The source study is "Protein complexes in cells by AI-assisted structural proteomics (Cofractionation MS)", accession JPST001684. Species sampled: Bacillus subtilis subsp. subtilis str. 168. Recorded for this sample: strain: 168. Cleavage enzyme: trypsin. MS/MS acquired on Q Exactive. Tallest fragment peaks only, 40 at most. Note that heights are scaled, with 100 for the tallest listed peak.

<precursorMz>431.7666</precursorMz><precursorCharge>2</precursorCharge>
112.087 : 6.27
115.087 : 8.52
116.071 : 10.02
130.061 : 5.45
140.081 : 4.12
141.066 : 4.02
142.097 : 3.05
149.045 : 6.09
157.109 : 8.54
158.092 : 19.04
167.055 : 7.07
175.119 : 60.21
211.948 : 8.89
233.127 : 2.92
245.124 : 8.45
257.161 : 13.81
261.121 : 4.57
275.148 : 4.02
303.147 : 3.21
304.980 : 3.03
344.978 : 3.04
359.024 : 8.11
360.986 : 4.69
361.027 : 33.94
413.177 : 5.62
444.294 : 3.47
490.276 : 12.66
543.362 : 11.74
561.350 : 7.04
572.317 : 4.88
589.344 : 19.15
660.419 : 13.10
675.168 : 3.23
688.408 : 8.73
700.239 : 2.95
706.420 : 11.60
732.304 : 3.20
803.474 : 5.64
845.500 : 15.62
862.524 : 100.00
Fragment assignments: 175.12: y(1), 444.29: y(4), 543.36: y(5), 706.42: y(6), 490.28: b(4), 589.34: b(5), 688.41: b(6), 157.11: y(1)-H2O, 158.09: y(1)-NH3, 257.16: y(2)-NH3, 303.15: b(2)-NH3, 572.32: b(5)-NH3, 561.35: a(5), 660.42: a(6), 862.52: parent, 112.09: imm R-NH3
Candidates:
* RYVAVVR: 99%
Modifications: none; Formula: C39H67N13O9; Monoisotopic mass: 861.5185 Da; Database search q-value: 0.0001; Taxon: Bacillus subtilis